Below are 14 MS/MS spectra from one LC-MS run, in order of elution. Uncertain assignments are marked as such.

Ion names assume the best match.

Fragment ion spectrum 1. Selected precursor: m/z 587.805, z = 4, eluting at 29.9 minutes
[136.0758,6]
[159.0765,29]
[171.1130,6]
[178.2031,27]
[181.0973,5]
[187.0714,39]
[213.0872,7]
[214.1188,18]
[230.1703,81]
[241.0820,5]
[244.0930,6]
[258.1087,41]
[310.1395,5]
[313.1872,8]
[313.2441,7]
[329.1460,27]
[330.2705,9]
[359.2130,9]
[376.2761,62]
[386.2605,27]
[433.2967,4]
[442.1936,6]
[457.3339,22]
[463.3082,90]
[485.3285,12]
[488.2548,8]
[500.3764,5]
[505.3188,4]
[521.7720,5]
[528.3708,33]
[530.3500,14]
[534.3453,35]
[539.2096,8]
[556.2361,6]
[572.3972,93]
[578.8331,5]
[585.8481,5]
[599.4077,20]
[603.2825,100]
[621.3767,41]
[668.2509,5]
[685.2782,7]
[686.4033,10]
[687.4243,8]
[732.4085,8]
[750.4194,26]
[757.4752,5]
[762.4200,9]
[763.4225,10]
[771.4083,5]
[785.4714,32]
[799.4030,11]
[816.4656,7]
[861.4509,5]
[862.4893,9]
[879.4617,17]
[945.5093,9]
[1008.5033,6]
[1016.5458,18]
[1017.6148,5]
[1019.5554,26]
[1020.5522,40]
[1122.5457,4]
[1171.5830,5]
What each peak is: y1 376.2761 | y2 463.3082 | y3 534.3453 | y4 621.3767 | y5 750.4194 | y6 879.4617 | y7 1008.5033 | y8 1122.5457 | b2 187.0714 | b3 258.1087 | b4 329.1460 | b6 785.4714 | y5-H2O 732.4085 | y6-H2O 861.4509 | a2 159.0765 | a6 757.4752 | internal AAA 214.1188 | internal AAAV 313.1872 | internal PTEN 442.1936 | internal AVK[+229.1629] 528.3708 | internal PTENN 556.2361 | internal AAVK[+229.1629] 599.4077 | internal PTENNE 685.2782 | whole tag 230.1703
First choice: DAAAVK[+229.1629]PTENNEEESASK[+229.1629]
Assignment confidence: 0.99
Alternatives: none in contention
Elemental formula: C92[13C]8H164N24[15N]2O38
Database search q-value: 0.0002

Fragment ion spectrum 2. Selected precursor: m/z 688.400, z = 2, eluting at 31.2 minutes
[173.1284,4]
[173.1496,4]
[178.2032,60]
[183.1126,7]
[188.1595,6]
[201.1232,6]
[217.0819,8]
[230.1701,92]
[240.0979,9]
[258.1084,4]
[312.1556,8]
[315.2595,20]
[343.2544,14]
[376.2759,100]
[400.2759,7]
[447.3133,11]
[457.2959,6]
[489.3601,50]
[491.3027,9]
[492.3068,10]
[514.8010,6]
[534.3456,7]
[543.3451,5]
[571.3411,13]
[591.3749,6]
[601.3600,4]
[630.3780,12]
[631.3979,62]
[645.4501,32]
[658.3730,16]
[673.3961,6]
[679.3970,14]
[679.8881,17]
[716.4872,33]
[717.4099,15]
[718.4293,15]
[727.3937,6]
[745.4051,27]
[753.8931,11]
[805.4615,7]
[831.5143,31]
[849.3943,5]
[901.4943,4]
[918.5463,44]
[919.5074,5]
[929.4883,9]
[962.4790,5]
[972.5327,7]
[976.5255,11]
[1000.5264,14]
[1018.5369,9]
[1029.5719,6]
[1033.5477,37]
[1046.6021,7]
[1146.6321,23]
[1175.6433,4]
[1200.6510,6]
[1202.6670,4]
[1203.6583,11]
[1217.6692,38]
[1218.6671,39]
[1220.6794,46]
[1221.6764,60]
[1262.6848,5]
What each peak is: y1 376.2759 | y2 447.3133 | y3 534.3456 | y4 631.3979 | y5 718.4293 | y6 805.4615 | y7 919.5074 | y8 976.5255 | y9 1033.5477 | b1 343.2544 | b2 400.2759 | b3 457.2959 | b4 571.3411 | b5 658.3730 | b6 745.4051 | b8 929.4883 | b9 1000.5264 | y7-H2O 901.4943 | b6-H2O 727.3937 | a1 315.2595 | a4 543.3451 | a5 630.3780 | a6 717.4099 | a9 972.5327 | precursor-H2O 2+ 679.3970 | precursor-NH3 2+ 679.8881 | whole tag 230.1701
First choice: [+229.1629]-LGGNSSPSAK[+229.1629]
Assignment confidence: 0.99
Alternatives: none in contention
Elemental formula: C53[13C]8H104N14[15N]2O19
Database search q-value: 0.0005

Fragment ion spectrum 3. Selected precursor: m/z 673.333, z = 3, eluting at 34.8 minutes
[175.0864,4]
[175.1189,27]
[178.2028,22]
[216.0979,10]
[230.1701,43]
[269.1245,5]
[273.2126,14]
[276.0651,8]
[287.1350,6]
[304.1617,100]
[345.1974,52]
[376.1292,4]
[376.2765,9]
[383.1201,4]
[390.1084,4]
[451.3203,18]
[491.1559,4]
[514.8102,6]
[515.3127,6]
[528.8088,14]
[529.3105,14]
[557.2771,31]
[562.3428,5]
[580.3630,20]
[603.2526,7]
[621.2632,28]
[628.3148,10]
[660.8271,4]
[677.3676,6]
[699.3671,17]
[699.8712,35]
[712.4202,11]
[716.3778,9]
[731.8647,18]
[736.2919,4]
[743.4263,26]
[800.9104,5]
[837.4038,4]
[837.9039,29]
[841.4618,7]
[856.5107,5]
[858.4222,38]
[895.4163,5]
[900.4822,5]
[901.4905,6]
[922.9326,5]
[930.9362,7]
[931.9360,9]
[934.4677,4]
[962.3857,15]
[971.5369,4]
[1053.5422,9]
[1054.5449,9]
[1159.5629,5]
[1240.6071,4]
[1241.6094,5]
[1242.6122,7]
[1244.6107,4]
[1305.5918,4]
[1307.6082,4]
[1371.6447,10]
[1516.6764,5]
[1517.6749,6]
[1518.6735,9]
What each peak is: y1 175.1189 | y2 304.1617 | y4 621.2632 | y5 736.2919 | y7 962.3857 | y12 2+ 837.4038 | b1 345.1974 | b3 557.2771 | b4 628.3148 | b6 2+ 528.8088 | b9 2+ 699.3671 | y2-NH3 287.1350 | y4-H2O 603.2526 | internal PDAAK[+229.1629] 712.4202 | whole tag 230.1701 | b6 2+ isotope 529.3105
First choice: [+229.1629]-DPDAAK[+229.1629]PEDW[+15.9949]DER
Assignment confidence: 0.75
Alternatives: none in contention

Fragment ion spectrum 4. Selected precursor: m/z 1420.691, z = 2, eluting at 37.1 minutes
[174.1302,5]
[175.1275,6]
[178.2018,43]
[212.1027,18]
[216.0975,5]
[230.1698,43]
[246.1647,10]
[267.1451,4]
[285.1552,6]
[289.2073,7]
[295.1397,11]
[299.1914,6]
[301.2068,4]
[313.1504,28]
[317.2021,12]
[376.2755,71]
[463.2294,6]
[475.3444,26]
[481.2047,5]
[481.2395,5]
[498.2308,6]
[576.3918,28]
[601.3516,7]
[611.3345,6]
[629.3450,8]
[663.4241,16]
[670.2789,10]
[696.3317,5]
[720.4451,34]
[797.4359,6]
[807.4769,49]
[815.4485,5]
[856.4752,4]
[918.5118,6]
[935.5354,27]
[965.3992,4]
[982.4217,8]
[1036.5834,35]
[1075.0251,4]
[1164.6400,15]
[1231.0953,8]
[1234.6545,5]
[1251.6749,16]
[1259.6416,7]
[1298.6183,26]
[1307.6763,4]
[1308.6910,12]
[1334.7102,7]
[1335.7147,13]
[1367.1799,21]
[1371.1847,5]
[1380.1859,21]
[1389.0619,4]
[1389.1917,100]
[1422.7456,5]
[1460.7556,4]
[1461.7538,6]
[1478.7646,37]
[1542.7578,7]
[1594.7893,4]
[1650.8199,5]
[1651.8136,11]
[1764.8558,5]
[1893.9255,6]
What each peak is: y1 376.2755 | y2 475.3444 | y3 576.3918 | y4 663.4241 | y5 720.4451 | y6 807.4769 | y7 935.5354 | y8 1036.5834 | y9 1164.6400 | y10 1251.6749 | y13 1542.7578 | b1 301.2068 | b4 629.3450 | b6 797.4359 | b12 1298.6183 | y7-NH3 918.5118 | y10-NH3 1234.6545 | y11-CH4SO 1334.7102 | y13-CH4SO 1478.7646 | y15-CH4SO 1650.8199 | y16-CH4SO 1764.8558 | b4-H2O 611.3345 | a4 601.3516 | internal NT 216.0975 | internal NTP-H2O 295.1397 | internal NTP 313.1504 | internal PASGAN 498.2308 | whole tag 230.1698
First choice: [+229.1629]-AP[+15.9949]NTPASGANGDGSM[+15.9949]SQTQSGSTVK[+229.1629]
Assignment confidence: 0.65
Alternatives: none in contention

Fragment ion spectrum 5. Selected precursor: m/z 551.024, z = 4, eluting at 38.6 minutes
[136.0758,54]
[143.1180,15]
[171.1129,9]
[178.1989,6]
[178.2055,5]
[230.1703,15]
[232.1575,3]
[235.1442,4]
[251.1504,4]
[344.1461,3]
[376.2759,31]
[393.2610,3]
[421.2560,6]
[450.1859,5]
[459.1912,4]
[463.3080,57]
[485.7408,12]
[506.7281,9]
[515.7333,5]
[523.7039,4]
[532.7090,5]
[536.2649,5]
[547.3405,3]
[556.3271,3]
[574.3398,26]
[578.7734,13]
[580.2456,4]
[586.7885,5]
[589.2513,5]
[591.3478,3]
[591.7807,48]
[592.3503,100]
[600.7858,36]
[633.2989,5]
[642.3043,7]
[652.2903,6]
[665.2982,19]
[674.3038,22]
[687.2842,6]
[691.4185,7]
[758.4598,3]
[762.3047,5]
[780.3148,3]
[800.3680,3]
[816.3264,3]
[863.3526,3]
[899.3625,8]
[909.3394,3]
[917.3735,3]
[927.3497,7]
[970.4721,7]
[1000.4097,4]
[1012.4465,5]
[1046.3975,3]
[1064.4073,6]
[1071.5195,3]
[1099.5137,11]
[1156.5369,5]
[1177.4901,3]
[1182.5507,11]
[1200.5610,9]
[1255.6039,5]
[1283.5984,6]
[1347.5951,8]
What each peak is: y1 376.2759 | y2 463.3080 | y2 2+ 232.1575 | y3 592.3503 | y4 691.4185 | b2 171.1129 | b4 421.2560 | b8 970.4721 | b8 2+ 485.7408 | b9 1099.5137 | b10 1200.5610 | b10 2+ 600.7858 | b11 1347.5951 | b11 2+ 674.3038 | y3-H2O 574.3398 | b10-H2O 1182.5507 | b10-H2O 2+ 591.7807 | b11-CH4SO 1283.5984 | b11-H2O 2+ 665.2982 | a2 143.1180 | a4 393.2610 | a9 1071.5195 | internal IH 251.1504 | imm. Y 136.0758 | whole tag 230.1703
First choice: AVIHYRDDETM[+15.9949]YVESK[+229.1629]
Assignment confidence: 0.99
Alternatives: none in contention
Elemental formula: C93[13C]4H150N23[15N]O32S
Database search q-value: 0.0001

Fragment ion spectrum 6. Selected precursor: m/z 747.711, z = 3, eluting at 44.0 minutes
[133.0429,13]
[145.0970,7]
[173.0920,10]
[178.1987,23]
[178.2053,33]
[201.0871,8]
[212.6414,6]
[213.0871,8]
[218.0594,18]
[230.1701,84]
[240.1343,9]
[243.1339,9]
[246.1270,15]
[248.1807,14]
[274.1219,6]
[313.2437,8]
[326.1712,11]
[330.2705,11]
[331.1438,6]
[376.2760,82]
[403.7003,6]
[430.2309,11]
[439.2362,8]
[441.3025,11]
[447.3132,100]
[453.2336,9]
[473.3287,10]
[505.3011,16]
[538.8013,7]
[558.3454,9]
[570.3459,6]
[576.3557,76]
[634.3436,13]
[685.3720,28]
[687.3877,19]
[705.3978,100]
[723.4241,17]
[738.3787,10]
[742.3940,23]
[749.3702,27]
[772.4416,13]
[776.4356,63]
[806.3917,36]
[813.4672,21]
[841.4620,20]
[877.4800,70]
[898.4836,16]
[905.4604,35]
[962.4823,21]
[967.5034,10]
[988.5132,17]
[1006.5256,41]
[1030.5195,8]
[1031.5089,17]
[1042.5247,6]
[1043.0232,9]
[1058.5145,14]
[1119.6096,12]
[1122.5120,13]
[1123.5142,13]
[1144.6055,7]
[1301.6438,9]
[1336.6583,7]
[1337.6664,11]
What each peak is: y1 376.2760 | y2 447.3132 | y3 576.3557 | y4 705.3978 | y5 776.4356 | y6 877.4800 | y7 1006.5256 | y8 1119.6096 | y10 1336.6583 | b2 505.3011 | b3 634.3436 | b4 749.3702 | b5 806.3917 | b5 2+ 403.7003 | b6 905.4604 | b6 2+ 453.2336 | b7 962.4823 | b8 1122.5120 | y3-H2O 558.3454 | y4-H2O 687.3877 | y7-H2O 988.5132 | b2-CH4SO 441.3025 | b3-CH4SO 570.3459 | b4-CH4SO 685.3720 | b5-CH4SO 742.3940 | b6-CH4SO 841.4620 | b7-CH4SO 898.4836 | b8-CH4SO 1058.5145 | a1 330.2705 | internal TA-CO 145.0970 | internal TA 173.0920 | internal AE 201.0871 | internal GC[+57.0215] 218.0594 | internal LE 243.1339 | internal C[+57.0215]L-CO 246.1270 | internal C[+57.0215]L 274.1219 | internal GC[+57.0215]L 331.1438 | imm. C(cam) 133.0429 | whole tag 230.1701 | b8 isotope 1123.5142 | y10 isotope 1337.6664
First choice: K[+229.1629]M[+15.9949]EDGVGC[+57.0215]LETAEEAK[+229.1629]
Assignment confidence: 0.99
Alternatives: none in contention
Elemental formula: C87[13C]8H159N21[15N]2O34S2
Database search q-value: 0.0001

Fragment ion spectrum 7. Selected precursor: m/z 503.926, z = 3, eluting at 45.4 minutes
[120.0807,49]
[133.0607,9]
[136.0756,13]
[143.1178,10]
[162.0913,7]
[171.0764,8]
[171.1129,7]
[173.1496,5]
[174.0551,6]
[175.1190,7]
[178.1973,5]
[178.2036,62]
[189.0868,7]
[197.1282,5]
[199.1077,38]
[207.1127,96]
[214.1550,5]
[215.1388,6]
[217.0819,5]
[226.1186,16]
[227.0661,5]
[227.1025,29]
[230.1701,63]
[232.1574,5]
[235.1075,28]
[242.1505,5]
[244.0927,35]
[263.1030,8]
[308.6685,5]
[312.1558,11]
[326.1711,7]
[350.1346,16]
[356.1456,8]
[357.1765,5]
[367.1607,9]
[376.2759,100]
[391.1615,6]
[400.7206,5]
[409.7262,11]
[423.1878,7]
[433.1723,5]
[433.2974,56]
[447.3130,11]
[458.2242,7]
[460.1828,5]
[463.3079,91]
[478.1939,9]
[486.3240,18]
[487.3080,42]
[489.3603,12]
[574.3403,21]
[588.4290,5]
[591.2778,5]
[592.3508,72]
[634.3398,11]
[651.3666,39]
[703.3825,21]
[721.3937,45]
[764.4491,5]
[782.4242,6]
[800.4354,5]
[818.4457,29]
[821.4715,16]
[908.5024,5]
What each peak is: y1 376.2759 | y2 463.3079 | y2 2+ 232.1574 | y3 592.3508 | y4 721.3937 | y5 818.4457 | y5 2+ 409.7262 | b2 235.1075 | b3 350.1346 | b4 478.1939 | b5 591.2778 | y3-H2O 574.3403 | y4-H2O 703.3825 | y5-H2O 800.4354 | y5-H2O 2+ 400.7206 | b4-H2O 460.1828 | a2 207.1127 | internal TP-CO 171.1129 | internal ES-CO 189.0868 | internal LT-H2O 197.1282 | internal TP 199.1077 | internal QL-CO 214.1550 | internal LT 215.1388 | internal ES 217.0819 | internal PE 227.1025 | internal QL 242.1505 | internal DQ 244.0927 | internal FD 263.1030 | internal PEE 356.1456 | internal DQL 357.1765 | internal FDQ 391.1615 | internal DQLT 458.2242 | imm. F 120.0807 | whole tag 230.1701
First choice: SFDQLTPEESK[+229.1629]
Assignment confidence: 0.99
Alternatives: none in contention
Elemental formula: C63[13C]4H105N14[15N]O24
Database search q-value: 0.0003

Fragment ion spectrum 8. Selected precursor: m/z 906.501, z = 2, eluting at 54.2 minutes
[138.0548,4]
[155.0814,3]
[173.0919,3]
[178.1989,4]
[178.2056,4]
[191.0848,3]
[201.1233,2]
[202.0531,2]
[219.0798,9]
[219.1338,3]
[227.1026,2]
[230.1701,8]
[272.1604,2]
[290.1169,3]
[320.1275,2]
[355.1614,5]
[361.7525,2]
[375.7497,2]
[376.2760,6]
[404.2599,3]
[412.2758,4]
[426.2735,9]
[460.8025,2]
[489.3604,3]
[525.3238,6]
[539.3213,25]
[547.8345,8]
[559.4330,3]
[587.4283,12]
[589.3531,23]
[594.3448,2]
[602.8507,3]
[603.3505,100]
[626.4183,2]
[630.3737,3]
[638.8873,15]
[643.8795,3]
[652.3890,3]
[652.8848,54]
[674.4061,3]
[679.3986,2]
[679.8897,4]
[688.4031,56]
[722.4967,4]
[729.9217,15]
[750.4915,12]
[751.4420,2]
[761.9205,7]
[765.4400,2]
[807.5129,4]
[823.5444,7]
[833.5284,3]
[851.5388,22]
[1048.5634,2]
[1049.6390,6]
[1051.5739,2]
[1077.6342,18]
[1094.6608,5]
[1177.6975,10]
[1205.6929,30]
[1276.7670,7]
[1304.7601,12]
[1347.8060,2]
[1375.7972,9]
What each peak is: y2 219.1338 | b1 587.4283 | b2 750.4915 | b3 851.5388 | b5 1077.6342 | b6 1205.6929 | b6 2+ 603.3505 | b7 1304.7601 | b7 2+ 652.8848 | b8 1375.7972 | b8 2+ 688.4031 | b9 2+ 761.9205 | y2-H2O 201.1233 | y3-H2O 272.1604 | b3-H2O 833.5284 | b6-H2O 2+ 594.3448 | b7-H2O 2+ 643.8795 | b8-H2O 2+ 679.3986 | b8-NH3 2+ 679.8897 | a1 559.4330 | a2 722.4967 | a3 823.5444 | a5 1049.6390 | a6 1177.6975 | a7 1276.7670 | a8 1347.8060 | internal AT-H2O 155.0814 | internal AT 173.0919 | internal AM[+15.9949]-CO 191.0848 | internal AM[+15.9949] 219.0798 | internal PE 227.1026 | internal AM[+15.9949]A 290.1169 | internal M[+15.9949]AT 320.1275 | internal PEQ 355.1614 | whole tag 230.1701
First choice: [+229.1629]-K[+229.1629]YTPEQVAM[+15.9949]ATV
Assignment confidence: 0.99
Alternatives: none in contention
Elemental formula: C75[13C]8H136N16[15N]2O24S
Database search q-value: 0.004

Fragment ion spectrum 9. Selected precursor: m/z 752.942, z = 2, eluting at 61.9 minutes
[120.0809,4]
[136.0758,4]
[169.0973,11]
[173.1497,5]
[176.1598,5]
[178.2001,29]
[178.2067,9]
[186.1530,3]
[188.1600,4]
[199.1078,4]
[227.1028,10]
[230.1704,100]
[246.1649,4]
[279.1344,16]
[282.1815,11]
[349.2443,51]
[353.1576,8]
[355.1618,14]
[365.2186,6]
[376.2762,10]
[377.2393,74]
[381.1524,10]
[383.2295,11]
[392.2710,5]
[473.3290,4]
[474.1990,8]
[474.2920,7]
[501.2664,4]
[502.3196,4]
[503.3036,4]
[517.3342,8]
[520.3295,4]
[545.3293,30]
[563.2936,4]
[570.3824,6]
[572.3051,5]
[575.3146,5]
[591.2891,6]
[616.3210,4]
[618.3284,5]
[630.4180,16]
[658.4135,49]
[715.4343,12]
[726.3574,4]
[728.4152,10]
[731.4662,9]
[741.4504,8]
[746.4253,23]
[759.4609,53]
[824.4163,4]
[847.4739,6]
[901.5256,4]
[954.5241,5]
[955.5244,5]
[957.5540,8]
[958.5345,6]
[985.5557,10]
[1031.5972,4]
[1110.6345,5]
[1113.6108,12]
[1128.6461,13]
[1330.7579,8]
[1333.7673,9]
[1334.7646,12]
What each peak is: none made
First choice: unassigned

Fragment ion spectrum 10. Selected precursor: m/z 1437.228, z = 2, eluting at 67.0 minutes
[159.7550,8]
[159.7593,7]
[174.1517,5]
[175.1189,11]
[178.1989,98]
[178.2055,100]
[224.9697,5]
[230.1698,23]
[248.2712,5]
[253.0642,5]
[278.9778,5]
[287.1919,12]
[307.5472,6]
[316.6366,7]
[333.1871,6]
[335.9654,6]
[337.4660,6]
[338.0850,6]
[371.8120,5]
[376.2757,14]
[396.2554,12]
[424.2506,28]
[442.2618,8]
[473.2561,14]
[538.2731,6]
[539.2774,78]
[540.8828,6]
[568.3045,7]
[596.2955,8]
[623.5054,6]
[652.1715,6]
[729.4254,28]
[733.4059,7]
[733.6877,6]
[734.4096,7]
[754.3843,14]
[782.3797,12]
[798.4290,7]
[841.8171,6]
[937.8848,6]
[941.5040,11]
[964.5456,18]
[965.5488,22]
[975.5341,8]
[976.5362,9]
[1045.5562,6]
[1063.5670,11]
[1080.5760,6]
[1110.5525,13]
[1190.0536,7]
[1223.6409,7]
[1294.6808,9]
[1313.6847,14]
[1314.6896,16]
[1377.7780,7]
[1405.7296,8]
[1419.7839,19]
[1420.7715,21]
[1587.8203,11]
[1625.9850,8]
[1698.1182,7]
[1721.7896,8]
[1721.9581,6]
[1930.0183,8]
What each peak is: y1 175.1189 | y3 333.1871 | b1 287.1919 | b2 424.2506 | b3 539.2774 | b4 596.2955 | b5 782.3797 | b8 1110.5525 | b9 1223.6409 | b10 1294.6808 | y7-CH4SO 729.4254 | y9-CH4SO 941.5040 | y12-CH4SO 1313.6847 | a2 396.2554 | a4 568.3045 | a5 754.3843 | whole tag 230.1698 | y12-CH4SO isotope 1314.6896
First choice: [+229.1629]-GHN[+0.9840]GWVTQIATTPQFPDM[+15.9949]ILSASR
Assignment confidence: 0.85
Alternatives: none in contention
Elemental formula: C124[13C]4H198N33[15N]O39S
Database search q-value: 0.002

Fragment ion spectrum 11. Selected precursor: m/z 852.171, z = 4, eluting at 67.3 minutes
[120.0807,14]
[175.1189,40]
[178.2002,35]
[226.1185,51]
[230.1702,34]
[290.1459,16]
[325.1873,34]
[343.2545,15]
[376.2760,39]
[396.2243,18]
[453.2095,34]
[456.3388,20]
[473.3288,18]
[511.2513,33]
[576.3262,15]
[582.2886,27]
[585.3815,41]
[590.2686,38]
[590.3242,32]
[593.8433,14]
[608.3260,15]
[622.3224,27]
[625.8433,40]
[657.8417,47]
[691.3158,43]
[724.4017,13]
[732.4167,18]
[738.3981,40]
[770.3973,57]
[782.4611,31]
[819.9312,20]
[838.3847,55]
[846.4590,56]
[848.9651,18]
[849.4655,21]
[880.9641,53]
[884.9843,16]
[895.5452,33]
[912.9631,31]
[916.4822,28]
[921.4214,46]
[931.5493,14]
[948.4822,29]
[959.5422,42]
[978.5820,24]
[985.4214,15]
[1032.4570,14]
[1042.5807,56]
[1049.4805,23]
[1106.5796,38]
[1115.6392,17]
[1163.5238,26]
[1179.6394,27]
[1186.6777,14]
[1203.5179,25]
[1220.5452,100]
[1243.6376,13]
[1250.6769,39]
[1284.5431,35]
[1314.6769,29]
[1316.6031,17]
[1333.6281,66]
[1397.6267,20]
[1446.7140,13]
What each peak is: y1 175.1189 | y2 290.1459 | y3 453.2095 | y4 590.2686 | y5 691.3158 | y6 838.3847 | y7 985.4214 | y10 1284.5431 | y11 1397.6267 | b1 343.2545 | b2 456.3388 | b3 585.3815 | b7 1106.5796 | b8 1243.6376 | b8 2+ 622.3224 | b9 1314.6769 | b9 2+ 657.8417 | b11 2+ 770.3973 | b12 2+ 819.9312 | b14 2+ 912.9631 | b15 2+ 948.4822 | y7-CH4SO 921.4214 | y8-CH4SO 1049.4805 | y9-CH4SO 1163.5238 | y10-CH4SO 1220.5452 | y11-CH4SO 1333.6281 | y12-CH4SO 1446.7140 | internal PQV 325.1873 | internal APQV 396.2243 | internal PQVAD 511.2513 | internal PQVADA 582.2886 | imm. F 120.0807 | whole tag 230.1702
First choice: [+229.1629]-LLEM[+31.9898]NLMHAPQVADAILGNQM[+15.9949]FTHYDR
Assignment confidence: 0.75
Alternatives: [+229.1629]-LLEMNLM[+31.9898]HAPQVADAILGNQM[+15.9949]FTHYDR (0.15)

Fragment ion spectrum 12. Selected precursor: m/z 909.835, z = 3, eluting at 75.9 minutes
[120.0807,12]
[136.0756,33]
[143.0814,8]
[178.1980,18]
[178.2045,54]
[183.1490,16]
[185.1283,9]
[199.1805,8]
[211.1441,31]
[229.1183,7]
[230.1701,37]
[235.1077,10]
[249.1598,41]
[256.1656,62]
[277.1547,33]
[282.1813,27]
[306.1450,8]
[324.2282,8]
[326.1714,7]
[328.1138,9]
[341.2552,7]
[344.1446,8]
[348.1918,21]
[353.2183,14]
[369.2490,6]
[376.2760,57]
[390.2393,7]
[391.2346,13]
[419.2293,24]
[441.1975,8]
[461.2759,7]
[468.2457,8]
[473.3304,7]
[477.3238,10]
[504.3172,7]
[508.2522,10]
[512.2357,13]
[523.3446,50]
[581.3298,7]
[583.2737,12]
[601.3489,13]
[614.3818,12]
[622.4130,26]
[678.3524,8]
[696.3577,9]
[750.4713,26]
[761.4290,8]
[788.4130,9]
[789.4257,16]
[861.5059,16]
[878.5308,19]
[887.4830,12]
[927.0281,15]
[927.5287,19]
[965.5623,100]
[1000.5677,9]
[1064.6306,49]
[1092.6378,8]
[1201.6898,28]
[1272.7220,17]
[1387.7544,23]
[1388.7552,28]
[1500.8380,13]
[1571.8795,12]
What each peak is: y1 376.2760 | y2 523.3446 | y3 622.4130 | y4 750.4713 | y5 878.5308 | y6 965.5623 | y7 1064.6306 | y8 1201.6898 | y8 2+ 601.3489 | y9 1272.7220 | y10 1387.7544 | y11 1500.8380 | y12 1571.8795 | y15 2+ 927.0281 | b2 143.0814 | b3 256.1656 | b4 419.2293 | y5-NH3 861.5059 | a4 391.2346 | internal PL-CO 183.1490 | internal AI 185.1283 | internal PL 211.1441 | internal LD 229.1183 | internal IY-CO 249.1598 | internal IY 277.1547 | internal PLA 282.1813 | internal DPL 326.1714 | internal DDP 328.1138 | internal LDD 344.1446 | internal AIY 348.1918 | internal PLAA 353.2183 | internal LAAL 369.2490 | internal IYL 390.2393 | internal LDDP 441.1975 | internal AIYL 461.2759 | internal PLAALD 581.3298 | imm. F 120.0807 | imm. Y 136.0756 | whole tag 230.1701 | y15 2+ isotope 927.5287 | y10 isotope 1388.7552
First choice: AAIYLLDDPLAALDAHVSQQVFK[+229.1629]
Assignment confidence: 0.99
Alternatives: none in contention
Elemental formula: C123[13C]4H200N29[15N]O36
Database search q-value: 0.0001

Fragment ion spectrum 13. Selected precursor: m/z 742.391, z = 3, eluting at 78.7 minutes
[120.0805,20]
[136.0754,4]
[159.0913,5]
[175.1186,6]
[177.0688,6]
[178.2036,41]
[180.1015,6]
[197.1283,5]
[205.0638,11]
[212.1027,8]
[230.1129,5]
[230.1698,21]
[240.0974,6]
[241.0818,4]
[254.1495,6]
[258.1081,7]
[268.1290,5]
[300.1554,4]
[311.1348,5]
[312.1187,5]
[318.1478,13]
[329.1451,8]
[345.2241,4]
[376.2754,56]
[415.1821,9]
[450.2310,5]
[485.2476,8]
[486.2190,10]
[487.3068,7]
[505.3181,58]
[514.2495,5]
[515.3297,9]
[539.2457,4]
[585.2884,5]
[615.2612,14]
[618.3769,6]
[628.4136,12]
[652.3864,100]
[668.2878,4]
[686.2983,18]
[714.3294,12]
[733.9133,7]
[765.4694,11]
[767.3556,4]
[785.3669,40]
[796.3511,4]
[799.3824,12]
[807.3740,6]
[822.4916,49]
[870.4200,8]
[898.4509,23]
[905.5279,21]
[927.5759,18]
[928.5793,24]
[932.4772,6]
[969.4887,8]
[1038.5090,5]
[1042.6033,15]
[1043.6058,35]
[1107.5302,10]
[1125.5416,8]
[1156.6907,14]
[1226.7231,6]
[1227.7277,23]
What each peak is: y1 376.2754 | y2 505.3181 | y3 652.3864 | y4 765.4694 | y5 822.4916 | b2 197.1283 | b5 514.2495 | b6 585.2884 | b7 714.3294 | b8 785.3669 | b9 898.4509 | b10 969.4887 | y2-H2O 487.3068 | y6-CH4SO 905.5279 | b8-H2O 767.3556 | b11-H2O 1038.5090 | b12-H2O 1125.5416 | internal M[+15.9949]G-CO 177.0688 | internal M[+15.9949]G 205.0638 | internal LM[+15.9949]G 318.1478 | internal PSTE 415.1821 | internal PSTEA 486.2190 | internal PSTEAE 615.2612 | imm. F 120.0805 | whole tag 230.1698
First choice: VPSTEAEALASSLM[+15.9949]GLFEK[+229.1629]
Assignment confidence: 0.99
Alternatives: none in contention
Elemental formula: C95[13C]4H162N21[15N]O33S
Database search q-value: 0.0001

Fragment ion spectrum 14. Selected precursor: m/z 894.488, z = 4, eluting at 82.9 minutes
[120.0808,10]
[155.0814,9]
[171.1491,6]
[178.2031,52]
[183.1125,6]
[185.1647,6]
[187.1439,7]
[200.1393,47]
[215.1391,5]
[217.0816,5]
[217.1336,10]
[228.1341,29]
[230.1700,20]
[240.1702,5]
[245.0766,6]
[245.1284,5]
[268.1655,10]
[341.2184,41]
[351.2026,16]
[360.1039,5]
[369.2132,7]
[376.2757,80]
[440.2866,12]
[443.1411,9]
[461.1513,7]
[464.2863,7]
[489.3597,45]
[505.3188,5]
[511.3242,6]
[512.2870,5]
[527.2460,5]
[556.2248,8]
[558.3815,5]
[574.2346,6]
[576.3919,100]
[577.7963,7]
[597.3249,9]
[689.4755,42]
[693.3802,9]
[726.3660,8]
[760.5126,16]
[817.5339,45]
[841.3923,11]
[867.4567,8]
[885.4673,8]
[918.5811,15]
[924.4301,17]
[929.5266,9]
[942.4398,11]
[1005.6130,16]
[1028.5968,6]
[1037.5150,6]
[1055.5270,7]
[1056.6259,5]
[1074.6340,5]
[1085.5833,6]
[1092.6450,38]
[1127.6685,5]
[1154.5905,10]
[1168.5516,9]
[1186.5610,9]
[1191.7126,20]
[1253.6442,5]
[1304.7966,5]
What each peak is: y1 376.2757 | y2 489.3597 | y3 576.3919 | y4 689.4755 | y5 760.5126 | y6 817.5339 | y7 918.5811 | y8 1005.6130 | y9 1092.6450 | y10 1191.7126 | y11 1304.7966 | b2 228.1341 | b3 341.2184 | b4 440.2866 | b5 511.3242 | b9 885.4673 | b11 1085.5833 | y3-H2O 558.3815 | y9-H2O 1074.6340 | b9-H2O 867.4567 | a2 200.1393 | internal PG 155.0814 | internal IT-CO 187.1439 | internal IT 215.1391 | internal SE 217.0816 | internal PF-CO 217.1336 | internal DE 245.0766 | internal PF 245.1284 | internal PGI 268.1655 | internal DED 360.1039 | internal PGIT 369.2132 | internal DEDT 461.1513 | internal PFPGI 512.2870 | internal PGITID 597.3249 | imm. F 120.0808 | whole tag 230.1700
First choice: NILVATGSEVTPFPGITIDEDTIVSSTGALSLK[+229.1629]
Assignment confidence: 0.99
Alternatives: none in contention
Elemental formula: C156[13C]4H265N36[15N]O54
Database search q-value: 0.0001

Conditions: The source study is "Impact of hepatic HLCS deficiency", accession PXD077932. Biological source: Mus musculus. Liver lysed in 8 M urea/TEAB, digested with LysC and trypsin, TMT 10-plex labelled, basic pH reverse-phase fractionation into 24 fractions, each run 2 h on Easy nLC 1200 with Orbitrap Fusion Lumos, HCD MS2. The sample: run type: fraction series; material: liver; genotype: Hlcs floxed; time: 24 h fasted; tmt mix: eGFP-injected control and iCre-injected Hlcs liver knockout; fraction: 6. Proteins were proteolysed with trypsin. Run on Orbitrap Fusion Lumos, fragmented with HCD.